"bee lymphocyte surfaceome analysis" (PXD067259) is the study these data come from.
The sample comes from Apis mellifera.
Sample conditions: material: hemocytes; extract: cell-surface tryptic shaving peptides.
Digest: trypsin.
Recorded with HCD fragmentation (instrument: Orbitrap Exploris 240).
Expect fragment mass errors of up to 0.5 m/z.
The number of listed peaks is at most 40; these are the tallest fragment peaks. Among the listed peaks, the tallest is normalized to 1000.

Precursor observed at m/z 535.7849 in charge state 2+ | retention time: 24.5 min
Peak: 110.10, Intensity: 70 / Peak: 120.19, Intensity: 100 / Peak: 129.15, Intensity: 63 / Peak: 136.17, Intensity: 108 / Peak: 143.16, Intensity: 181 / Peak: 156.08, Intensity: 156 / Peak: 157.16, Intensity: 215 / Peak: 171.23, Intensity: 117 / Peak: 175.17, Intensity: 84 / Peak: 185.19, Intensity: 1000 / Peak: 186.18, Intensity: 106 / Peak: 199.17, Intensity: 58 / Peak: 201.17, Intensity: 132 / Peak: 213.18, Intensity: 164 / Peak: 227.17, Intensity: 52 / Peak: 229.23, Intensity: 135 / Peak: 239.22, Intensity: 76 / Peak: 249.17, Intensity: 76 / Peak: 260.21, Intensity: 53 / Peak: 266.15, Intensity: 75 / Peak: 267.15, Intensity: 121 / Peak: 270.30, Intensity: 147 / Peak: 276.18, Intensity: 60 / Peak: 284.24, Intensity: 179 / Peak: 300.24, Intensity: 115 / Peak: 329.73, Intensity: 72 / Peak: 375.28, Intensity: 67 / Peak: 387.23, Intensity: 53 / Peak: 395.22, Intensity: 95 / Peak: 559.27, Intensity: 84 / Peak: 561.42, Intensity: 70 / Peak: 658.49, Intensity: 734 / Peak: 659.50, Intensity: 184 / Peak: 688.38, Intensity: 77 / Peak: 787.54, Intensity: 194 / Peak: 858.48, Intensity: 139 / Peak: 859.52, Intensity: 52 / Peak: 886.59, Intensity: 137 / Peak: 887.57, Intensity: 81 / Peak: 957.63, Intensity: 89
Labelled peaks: {"156.08": "y(1) +H", "284.24": "y(2) +Q", "559.27": "y(4) +FQ", "688.38": "y(5) +E", "858.48": "y(7) +GI", "957.63": "y(8) +V", "213.18": "b(2) +IV", "270.30": "b(3) +G", "659.50": "b(6) +IEF", "787.54": "b(7) +Q", "266.15": "y(2)-H2O", "267.15": "y(2)-NH3", "395.22": "y(3)-NH3", "185.19": "a(2)", "110.10": "imm(H)", "120.19": "imm(F)", "859.52": "y(7) isotope"}
Shortlist: {"IVGIEFQQH": "near certain"}
Mods: none
Calculated monoisotopic mass: 1069.5556 Da
Precursor error: -0.4 ppm
Matched intensity: 51%
Bonds covered: 8 of 8
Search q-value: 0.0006
Measured neutral mass: 1069.555 Da
Termini: one end was not made by the enzyme
Order taken from the database: none